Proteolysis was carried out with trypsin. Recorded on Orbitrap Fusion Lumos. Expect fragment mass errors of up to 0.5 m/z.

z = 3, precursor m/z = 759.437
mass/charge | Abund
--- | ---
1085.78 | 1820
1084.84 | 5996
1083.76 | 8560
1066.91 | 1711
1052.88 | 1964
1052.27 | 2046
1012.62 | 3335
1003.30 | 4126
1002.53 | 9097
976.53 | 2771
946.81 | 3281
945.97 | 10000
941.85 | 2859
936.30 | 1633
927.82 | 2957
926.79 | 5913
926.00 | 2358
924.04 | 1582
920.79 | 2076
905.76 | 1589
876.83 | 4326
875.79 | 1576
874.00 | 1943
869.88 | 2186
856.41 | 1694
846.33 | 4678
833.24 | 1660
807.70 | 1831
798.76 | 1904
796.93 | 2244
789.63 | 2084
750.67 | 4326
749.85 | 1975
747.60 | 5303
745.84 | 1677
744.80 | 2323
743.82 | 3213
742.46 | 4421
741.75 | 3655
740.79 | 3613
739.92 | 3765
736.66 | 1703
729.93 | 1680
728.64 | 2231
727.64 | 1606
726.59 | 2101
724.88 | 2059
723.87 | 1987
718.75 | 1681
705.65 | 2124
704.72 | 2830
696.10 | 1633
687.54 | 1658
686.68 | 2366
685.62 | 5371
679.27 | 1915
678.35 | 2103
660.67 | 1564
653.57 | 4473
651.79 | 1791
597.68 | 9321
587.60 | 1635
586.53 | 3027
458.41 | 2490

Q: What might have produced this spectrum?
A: VLITNDDGIAAPGLGALVQALVR
Confidence: very strong, 99%

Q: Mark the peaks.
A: 458.41 (y4), 586.53 (y5), 597.68 (y12^2), 685.62 (y6), 686.68 (y6 isotope), 704.72 (b15^2), 739.92 (b16^2), 798.76 (y7), 846.33 (b18^2), 926.79 (y9), 927.82 (y9 isotope), 945.97 (b20^2), 1002.53 (b21^2), 1012.62 (b10), 1083.76 (b11), 1084.84 (b11 isotope)